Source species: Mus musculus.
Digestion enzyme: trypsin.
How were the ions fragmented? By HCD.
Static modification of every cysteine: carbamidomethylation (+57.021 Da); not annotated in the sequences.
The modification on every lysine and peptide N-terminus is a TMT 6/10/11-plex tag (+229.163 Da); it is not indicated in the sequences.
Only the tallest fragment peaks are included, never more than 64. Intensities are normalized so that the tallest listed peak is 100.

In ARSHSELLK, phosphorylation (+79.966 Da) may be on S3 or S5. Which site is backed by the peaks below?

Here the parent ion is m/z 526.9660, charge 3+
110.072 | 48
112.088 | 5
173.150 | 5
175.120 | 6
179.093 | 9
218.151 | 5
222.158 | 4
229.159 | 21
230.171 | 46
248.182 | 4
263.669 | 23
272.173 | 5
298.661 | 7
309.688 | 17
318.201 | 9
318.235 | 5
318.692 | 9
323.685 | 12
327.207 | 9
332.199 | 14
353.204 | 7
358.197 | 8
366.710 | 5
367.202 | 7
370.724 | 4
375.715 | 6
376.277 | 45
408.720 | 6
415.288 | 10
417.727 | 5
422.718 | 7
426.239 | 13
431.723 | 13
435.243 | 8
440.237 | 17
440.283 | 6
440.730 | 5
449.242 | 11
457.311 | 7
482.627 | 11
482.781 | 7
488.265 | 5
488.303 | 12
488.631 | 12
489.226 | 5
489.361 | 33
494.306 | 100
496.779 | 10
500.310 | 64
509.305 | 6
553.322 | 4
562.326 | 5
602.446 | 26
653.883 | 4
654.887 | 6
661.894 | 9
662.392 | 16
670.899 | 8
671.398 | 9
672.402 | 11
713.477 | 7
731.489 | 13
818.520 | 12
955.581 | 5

It sits on S3: ARS[Phospho]HSELLK. The ions y5 at 818.520 and y6 at 955.581 fit S3 and not S5.

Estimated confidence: 99%
Explained peaks: {"y1": 376.277, "y2": 489.361, "y3": 602.446, "y4": 731.489, "y5": 818.520, "y6": 955.581, "b2": 457.311, "b2 2+": 229.159, "b6 2+": 489.226, "y4-H2O": 713.477, "b2-NH3": 440.283, "b3-H3PO4 2+": 263.669, "b4-H3PO4 2+": 332.199, "b5-H3PO4 2+": 375.715, "b6-H3PO4 2+": 440.237, "b7-H3PO4 2+": 496.779, "b8-H3PO4 2+": 553.322, "precursor-H3PO4 3+": 494.306, "imm(H)": 110.072, "imm(R-NH3)": 112.088, "cleaved tag": 230.171}